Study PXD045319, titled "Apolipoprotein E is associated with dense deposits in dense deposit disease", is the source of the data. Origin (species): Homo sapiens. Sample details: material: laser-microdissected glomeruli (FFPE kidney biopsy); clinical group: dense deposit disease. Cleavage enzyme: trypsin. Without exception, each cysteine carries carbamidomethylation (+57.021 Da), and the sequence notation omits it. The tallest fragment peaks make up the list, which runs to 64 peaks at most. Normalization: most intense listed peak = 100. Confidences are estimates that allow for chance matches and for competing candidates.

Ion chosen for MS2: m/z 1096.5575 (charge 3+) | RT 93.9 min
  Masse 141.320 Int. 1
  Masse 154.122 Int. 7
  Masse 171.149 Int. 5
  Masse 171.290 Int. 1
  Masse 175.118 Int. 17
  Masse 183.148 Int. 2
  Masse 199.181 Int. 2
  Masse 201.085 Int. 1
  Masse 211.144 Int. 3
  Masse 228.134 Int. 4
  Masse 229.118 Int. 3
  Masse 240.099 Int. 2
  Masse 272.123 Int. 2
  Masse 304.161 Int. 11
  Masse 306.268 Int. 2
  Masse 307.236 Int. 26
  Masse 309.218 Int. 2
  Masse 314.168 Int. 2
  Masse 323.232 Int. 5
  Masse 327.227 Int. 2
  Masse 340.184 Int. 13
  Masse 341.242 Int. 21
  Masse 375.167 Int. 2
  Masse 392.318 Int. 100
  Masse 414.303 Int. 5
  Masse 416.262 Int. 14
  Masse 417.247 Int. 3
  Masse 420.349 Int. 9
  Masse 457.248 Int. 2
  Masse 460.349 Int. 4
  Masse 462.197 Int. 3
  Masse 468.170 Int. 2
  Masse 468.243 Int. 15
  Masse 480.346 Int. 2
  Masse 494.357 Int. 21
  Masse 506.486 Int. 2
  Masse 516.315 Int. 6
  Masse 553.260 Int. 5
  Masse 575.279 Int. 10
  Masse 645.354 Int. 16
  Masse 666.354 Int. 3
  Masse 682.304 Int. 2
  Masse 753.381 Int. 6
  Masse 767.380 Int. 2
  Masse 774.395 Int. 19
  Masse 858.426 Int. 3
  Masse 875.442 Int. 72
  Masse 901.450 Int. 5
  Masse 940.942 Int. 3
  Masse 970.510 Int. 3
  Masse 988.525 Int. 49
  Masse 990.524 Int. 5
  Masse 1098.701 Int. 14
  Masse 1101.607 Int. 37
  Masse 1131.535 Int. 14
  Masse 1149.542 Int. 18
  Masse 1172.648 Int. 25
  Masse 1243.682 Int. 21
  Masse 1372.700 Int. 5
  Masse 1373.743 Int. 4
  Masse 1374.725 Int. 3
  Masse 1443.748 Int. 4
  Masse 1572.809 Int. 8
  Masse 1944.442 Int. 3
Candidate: SPSW(kyn)ISASVTEPLEQVEAEAALLTEEVLER
ID confidence: 90%
Chemical formula: C143H231N35O53; Calculated monoisotopic mass: 3286.6456 Da; Error: +1.5 ppm; Explained intensity: 56%; Backbone bonds with an ion: 17 of 29; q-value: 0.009; Protein: A-kinase anchor protein 12 (AKAP12, Q02952); Residues: 910-939; Organism: Homo sapiens; Precursor neutral mass: 3286.651 Da; Residues whose order the peaks leave open: S1-S3, S6-E11, P12-V16, A18-E19
Peak annotations: 875.442 [y7] | 988.525 [y8] | 1101.607 [y9] | 1172.648 [y10] | 1243.682 [y11] | 774.395 [y6] | 1149.542 [b11] | 175.118 [y1] | 645.354 [y5] | 468.243 [int. PLEQ] | 1131.535 [b11-H2O] | 340.184 [int. EPL] | 304.161 [y2] | 575.279 [b5] | 1572.809 [y14] | 516.315 [y4] | 228.134 [int. QV] | 1443.748 [y13] | 462.197 [b4] | 858.426 [y7-NH3] | 417.247 [y3] | 970.510 [y8-H2O] | 229.118 [int. VE] | 211.144 [int. PL] | 375.167 [int. PSW(kyn)] | 272.123 [b3] | 183.148 [int. PL-CO] | 201.085 [int. EA]